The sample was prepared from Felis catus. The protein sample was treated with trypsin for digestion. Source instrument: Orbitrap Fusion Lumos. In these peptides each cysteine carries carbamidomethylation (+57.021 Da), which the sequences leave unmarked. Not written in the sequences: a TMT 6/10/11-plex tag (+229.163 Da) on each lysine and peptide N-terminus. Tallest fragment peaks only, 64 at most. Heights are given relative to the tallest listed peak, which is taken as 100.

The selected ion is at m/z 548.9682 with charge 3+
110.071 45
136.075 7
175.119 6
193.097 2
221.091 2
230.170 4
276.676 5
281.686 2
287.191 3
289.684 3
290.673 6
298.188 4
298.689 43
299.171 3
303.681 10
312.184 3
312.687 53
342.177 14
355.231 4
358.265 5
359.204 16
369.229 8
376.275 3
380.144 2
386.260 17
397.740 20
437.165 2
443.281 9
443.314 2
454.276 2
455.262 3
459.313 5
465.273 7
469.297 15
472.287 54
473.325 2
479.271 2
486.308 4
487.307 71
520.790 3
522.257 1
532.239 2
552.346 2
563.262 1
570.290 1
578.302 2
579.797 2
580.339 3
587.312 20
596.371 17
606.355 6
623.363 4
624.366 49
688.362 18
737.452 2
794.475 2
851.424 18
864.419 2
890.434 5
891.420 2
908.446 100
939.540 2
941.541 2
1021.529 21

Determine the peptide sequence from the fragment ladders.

The precursor, m/z 548.9682 with charge state 3+, has neutral mass 1643.883 Da.

We read the y series from the C-terminus, starting from water plus a proton (19.018):
y1 175.119: +156.101 = R
y3 359.204: +184.085 = a gap that may be P + S (this step gives no order)
y4 472.287: +113.083 = L/I
y5 587.312: +115.025 = D
y6 688.362: +101.050 = T
y7 851.424: +163.062 = Y
y8 908.446: +57.022 = G
y9 1021.529: +113.083 = L/I
Delta (MH+ - last y): 623.36 = residues not identified by this step

Series: b; read from: N-terminus; start: a proton (1.007):
b1 287.191: +286.184 = G with the terminal +229.16
b2 386.260: +99.069 = V
b3 487.307: +101.047 = T
b4 624.366: +137.059 = H
b5 737.452: +113.086 = L/I
b6 794.475: +57.023 = G

Reading, N- to C-terminus: GVTHLGYTDL[gap 184.085]R (unresolved stretches are given as masses). L stands for leucine or isoleucine, which have the same mass.

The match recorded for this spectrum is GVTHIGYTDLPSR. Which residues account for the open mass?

Gap 184.085 -> PS (184.085)
Its calculated mass is 1643.883 Da, and the precursor gives 1643.883.

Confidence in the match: confident, 99%
Peaks accounted for: 110.071: Imm-H; 136.075: Imm-Y; 175.119: y1; 193.097: int. GY-CO; 221.091: int. GY; 230.170: tag ion; 287.191: b1; 303.681: b4-H2O++; 312.687: b4++; 342.177: y3-NH3; 358.265: a2; 359.204: y3; 369.229: b5++; 380.144: int. YTD; 386.260: b2; 397.740: b6++; 437.165: int. GYTD; 454.276: y4-H2O; 455.262: y4-NH3; 459.313: a3; 469.297: b3-H2O; 472.287: y4; 479.271: b7++; 487.307: b3; 520.790: b8-H2O++; 570.290: y5-NH3; 578.302: b9-H2O++; 579.797: y10++; 587.312: y5; 596.371: a4; 606.355: b4-H2O; 624.366: b4; 688.362: y6; 737.452: b5; 794.475: b6; 851.424: y7; 890.434: y8-H2O; 891.420: y8-NH3; 908.446: y8; 1021.529: y9